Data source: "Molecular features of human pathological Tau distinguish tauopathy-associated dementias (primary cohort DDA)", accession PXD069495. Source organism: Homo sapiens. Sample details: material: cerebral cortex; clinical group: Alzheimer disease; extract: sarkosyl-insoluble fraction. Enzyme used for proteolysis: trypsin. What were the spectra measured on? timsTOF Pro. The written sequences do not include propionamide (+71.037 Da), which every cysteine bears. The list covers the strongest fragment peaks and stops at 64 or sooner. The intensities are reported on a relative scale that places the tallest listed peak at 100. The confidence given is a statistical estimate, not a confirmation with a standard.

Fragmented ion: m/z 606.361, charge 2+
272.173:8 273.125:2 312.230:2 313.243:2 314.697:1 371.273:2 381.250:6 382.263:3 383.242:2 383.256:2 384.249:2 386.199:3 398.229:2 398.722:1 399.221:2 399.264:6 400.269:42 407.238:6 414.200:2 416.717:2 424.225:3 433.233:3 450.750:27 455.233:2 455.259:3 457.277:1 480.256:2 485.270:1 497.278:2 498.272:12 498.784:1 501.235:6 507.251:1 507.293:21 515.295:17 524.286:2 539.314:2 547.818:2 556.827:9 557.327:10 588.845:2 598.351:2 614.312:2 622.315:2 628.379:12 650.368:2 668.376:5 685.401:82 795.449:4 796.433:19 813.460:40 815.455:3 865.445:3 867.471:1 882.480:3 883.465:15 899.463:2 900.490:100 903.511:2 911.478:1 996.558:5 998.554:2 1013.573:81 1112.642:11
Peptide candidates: {"VVISQGLDKPR": "very high"}
Calculated monoisotopic mass: 1210.7034 Da
Bond coverage: 9 of 10
Protein's organism: Homo sapiens
Cleavage: one end was not made by the enzyme
Stretches of unproven order: P10-R11
Ions assigned:
y2 272.173
b3 312.230
y5^2 314.697
b4-H2O 381.250
y3-NH3 383.242
y7-H2O^2 398.229
y7-NH3^2 398.722
b4 399.264
y3 400.269
y7^2 407.238
int. QGLD 414.200
y8^2 450.750
y4-NH3 498.272
y9-NH3^2 498.784
y9^2 507.293
y4 515.295
y10-H2O^2 547.818
y10^2 556.827
y10^2 iso1 557.327
y5 628.379
y6-NH3 668.376
y6 685.401
y7-H2O 795.449
y7-NH3 796.433
y7 813.460
y8-H2O 882.480
y8-NH3 883.465
y8 900.490
y9-NH3 996.558
y9 1013.573
y10 1112.642